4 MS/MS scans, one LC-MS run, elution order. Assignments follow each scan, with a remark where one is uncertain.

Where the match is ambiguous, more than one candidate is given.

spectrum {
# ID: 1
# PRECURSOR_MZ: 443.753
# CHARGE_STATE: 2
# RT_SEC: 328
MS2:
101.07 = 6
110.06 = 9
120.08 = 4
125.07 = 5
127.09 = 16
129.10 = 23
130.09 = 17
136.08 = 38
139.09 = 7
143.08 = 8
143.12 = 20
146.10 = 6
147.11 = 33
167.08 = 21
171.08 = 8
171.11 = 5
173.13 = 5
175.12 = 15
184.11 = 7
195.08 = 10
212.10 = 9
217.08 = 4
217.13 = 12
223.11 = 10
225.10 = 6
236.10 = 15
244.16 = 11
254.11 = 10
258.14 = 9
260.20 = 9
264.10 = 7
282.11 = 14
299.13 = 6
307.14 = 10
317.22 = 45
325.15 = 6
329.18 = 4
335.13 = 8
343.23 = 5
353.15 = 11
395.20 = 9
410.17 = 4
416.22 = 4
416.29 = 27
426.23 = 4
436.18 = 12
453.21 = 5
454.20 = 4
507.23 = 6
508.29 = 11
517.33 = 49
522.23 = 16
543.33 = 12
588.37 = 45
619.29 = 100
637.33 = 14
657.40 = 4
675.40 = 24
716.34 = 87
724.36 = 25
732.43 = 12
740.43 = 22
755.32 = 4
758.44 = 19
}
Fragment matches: y1 (147.11); y2 (260.20); y3 (317.22); y5 (517.33); y6 (588.37); b4 (299.13); y1-H2O (129.10); y1-NH3 (130.09); int. SLG (258.14); int. GASL (329.18); int. PGASL (426.23)
Best candidate: GSPGASLGIK
How sure: moderate, 80%

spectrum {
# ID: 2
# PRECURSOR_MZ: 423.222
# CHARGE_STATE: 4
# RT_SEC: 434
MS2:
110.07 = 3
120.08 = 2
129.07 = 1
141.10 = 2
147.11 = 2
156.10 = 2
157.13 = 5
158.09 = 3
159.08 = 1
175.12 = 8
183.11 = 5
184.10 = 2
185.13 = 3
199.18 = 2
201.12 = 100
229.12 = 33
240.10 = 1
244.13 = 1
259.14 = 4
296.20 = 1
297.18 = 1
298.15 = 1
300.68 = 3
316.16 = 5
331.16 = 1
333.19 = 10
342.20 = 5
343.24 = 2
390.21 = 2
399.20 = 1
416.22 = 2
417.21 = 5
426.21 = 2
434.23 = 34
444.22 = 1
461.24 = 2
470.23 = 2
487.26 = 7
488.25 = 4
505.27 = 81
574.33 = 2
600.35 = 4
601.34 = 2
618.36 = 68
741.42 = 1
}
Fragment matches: none
Best candidate: no peptide assigned

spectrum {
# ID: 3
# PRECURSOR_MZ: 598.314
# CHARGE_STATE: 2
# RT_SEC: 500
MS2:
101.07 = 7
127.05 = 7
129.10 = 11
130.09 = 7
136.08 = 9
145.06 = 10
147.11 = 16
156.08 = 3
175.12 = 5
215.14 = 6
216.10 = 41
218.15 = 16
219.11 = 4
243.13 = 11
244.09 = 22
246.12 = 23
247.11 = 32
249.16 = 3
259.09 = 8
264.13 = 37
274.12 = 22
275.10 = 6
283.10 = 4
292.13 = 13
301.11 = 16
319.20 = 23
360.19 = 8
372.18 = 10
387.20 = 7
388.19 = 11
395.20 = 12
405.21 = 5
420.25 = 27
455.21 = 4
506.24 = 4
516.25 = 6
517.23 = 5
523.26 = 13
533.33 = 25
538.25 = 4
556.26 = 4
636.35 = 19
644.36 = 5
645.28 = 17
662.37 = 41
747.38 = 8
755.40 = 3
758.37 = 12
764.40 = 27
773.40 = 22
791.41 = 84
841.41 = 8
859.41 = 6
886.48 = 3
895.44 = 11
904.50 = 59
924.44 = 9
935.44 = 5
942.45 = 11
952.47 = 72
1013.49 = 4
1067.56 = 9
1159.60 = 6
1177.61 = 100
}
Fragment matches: none
Best candidate: unknown

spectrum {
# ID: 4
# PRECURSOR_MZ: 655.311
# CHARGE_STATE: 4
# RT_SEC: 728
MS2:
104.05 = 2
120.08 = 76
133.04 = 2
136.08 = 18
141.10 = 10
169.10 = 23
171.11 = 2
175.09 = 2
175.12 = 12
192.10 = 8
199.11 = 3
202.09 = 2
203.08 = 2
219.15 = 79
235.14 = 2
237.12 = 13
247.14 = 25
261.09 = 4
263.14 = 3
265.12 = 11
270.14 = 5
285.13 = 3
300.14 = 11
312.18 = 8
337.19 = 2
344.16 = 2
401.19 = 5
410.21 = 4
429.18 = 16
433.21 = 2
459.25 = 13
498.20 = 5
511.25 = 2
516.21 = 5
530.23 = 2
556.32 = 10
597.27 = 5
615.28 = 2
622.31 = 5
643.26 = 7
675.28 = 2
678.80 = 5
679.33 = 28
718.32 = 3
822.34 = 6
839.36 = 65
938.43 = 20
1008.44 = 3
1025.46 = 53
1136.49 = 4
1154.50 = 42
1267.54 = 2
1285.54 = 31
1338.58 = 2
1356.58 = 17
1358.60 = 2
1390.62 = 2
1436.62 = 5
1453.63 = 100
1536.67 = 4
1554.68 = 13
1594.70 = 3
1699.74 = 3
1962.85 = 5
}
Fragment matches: y1 (175.12); y6 (556.32); b2 (285.13); b12 (1390.62); b14 (1594.70); imm(F) (120.08)
Best candidate: FHSPQHPPEEFGFGFSFSPGGGIR
How sure: very low, 30%

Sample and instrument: Sample conditions: material: cells. Cleavage enzyme: trypsin. Instrument of acquisition: Orbitrap Fusion Lumos.